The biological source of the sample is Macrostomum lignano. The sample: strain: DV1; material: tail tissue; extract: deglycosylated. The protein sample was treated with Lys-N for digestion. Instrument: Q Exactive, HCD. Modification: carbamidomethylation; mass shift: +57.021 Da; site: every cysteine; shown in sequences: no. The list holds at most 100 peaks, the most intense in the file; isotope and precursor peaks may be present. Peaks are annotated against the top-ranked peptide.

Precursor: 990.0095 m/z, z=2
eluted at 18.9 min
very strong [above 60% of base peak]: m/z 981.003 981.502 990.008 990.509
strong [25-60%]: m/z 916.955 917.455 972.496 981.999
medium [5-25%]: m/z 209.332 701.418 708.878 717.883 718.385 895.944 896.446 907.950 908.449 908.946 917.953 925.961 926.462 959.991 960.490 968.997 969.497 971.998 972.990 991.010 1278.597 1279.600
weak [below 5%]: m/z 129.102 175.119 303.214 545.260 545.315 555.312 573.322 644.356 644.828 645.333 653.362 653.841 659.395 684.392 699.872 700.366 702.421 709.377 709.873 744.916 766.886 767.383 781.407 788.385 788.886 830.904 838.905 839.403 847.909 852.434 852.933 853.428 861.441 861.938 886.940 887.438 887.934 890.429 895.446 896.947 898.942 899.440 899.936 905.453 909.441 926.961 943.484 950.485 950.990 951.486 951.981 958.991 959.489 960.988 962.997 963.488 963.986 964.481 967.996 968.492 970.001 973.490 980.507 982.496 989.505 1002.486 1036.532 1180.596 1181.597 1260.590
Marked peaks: y(2) at 303.214; y(5) at 545.315; y(6) at 701.418; y(9) at 1036.532; y(11)++ at 653.362; y(12)++ at 717.883; y(15)++ at 861.441; y(16)++ at 925.961; b(5) at 545.260; b(8) at 943.484; b(11) at 1278.597; b(15)++ at 838.905; b(16)++ at 916.955; y(1)-H2O at 129.102; y(6)-NH3 at 684.392; y(11)-H2O++ at 644.356; y(12)-H2O++ at 708.878; y(13)-NH3++ at 766.886; y(15)-H2O++ at 852.434; y(15)-NH3++ at 852.933; b(11)-H2O at 1260.590; b(16)-H2O++ at 907.950; b(16)-NH3++ at 908.449; parent-H2O++ at 981.003; parent++ at 990.008; y(6) isotope at 702.421; y(12)-H2O++ isotope at 709.377; y(12)-H2O++ 2nd isotope at 709.873; y(12)++ isotope at 718.385; y(13)-NH3++ isotope at 767.383; b(15)++ isotope at 839.403; y(15)-NH3++ isotope at 853.428; y(15)++ isotope at 861.938; b(16)-NH3++ isotope at 908.946; b(16)-NH3++ 2nd isotope at 909.441; b(16)++ isotope at 917.455; b(16)++ 2nd isotope at 917.953; y(16)++ isotope at 926.462; y(16)++ 2nd isotope at 926.961; parent-H2O++ isotope at 981.502; parent-H2O++ 2nd isotope at 981.999; parent-H2O++ 3rd isotope at 982.496; parent++ isotope at 990.509; parent++ 2nd isotope at 991.010; b(11) isotope at 1279.600
ID: KEATDELRGYDRAGNRK
Confidence: near certain
Mods: none
Theoretical neutral mass: 1977.9980 Da
Mass error: +3.2 ppm
Intensity explained: 76%
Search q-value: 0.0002
Observed mass: 1978.004 Da